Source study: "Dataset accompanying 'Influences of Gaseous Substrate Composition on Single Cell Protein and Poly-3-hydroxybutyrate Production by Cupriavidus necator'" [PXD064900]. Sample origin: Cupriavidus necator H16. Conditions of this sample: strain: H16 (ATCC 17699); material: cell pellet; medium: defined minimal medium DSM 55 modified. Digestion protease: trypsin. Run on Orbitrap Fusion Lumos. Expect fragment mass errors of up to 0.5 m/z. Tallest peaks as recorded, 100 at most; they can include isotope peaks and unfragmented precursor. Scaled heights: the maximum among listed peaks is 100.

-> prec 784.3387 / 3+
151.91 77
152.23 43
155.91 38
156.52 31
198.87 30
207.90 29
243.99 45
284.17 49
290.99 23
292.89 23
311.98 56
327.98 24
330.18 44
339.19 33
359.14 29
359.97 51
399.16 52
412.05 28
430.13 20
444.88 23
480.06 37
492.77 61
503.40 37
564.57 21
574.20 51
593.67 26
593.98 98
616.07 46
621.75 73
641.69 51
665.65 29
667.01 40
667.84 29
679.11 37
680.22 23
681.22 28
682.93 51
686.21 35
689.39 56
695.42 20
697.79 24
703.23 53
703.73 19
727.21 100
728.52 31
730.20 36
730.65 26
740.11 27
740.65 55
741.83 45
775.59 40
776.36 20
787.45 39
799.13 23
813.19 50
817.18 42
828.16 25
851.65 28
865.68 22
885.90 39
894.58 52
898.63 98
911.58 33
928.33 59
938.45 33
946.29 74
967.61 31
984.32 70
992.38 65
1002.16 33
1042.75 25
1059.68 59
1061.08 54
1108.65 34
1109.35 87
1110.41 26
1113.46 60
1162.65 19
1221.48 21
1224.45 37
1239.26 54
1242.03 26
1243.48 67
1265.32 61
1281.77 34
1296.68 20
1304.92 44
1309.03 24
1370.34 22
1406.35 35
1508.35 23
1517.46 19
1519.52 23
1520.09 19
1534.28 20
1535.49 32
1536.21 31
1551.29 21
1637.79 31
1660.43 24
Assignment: LRPDNTDGDEEYENESGAPSR, 99%
Chemical formula: C94H143N29O42
Calculated mass: 2349.9945 Da
Cleavages seen: 10 of 20
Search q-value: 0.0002
Protein match: Tetratricopeptide repeat protein (H16_B2203, Q0JZ39)
Location: 844-864
Fragment assignments: 339.19 a3, 359.14 y3, 412.05 y4-H2O, 430.13 y4, 492.77 b9++, 574.20 y6, 621.75 b11++, 703.23 y7, 703.73 b12++, 817.18 y8, 828.16 y15++, 946.29 y9, 984.32 b9, 1109.35 y10, 1110.41 y10 isotope, 1113.46 b10, 1517.46 b13-NH3